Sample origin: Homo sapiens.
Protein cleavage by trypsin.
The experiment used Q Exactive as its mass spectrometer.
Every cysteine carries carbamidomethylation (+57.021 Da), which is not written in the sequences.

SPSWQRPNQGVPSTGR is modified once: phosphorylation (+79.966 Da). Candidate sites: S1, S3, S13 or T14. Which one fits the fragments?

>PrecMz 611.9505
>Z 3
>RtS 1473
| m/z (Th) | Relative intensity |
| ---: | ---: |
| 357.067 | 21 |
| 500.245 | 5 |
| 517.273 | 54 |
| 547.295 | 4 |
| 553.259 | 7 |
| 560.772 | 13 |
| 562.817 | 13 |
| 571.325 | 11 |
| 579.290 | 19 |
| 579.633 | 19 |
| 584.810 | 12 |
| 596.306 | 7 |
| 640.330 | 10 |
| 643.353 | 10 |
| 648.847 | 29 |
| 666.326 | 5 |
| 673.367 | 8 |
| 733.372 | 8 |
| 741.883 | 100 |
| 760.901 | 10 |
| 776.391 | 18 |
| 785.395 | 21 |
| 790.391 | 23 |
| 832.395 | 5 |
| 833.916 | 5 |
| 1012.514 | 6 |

The peptide is S[+79.9663]PSWQRPNQGVPSTGR; the site is S1. The modification must be on S1, not on S3, to fit y14²⁺ at 785.395 and y15²⁺ at 833.916. Placement on S1 fits y5 at 517.273, y12²⁺ at 648.847 and y13²⁺ at 741.883; placement on S13 does not. There is a fit between y5 at 517.273, y12²⁺ at 648.847 and y13²⁺ at 741.883 and S1, and none between y5 at 517.273, y12²⁺ at 648.847 and y13²⁺ at 741.883 and T14.

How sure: 95%
Other candidates: SPS[+79.9663]WQRPNQGVPSTGR, 5%
Marked peaks under the best match: y5 (517.273), y7 (673.367), y10 (1012.514), y11²⁺ (584.810), y12²⁺ (648.847), y13²⁺ (741.883), y14²⁺ (785.395), y15²⁺ (833.916), y5-NH3 (500.245), y12-NH3²⁺ (640.330), y13-NH3²⁺ (733.372), y14-H2O²⁺ (776.391), b10-H3PO4²⁺ (560.772), precursor-H3PO4³⁺ (579.290)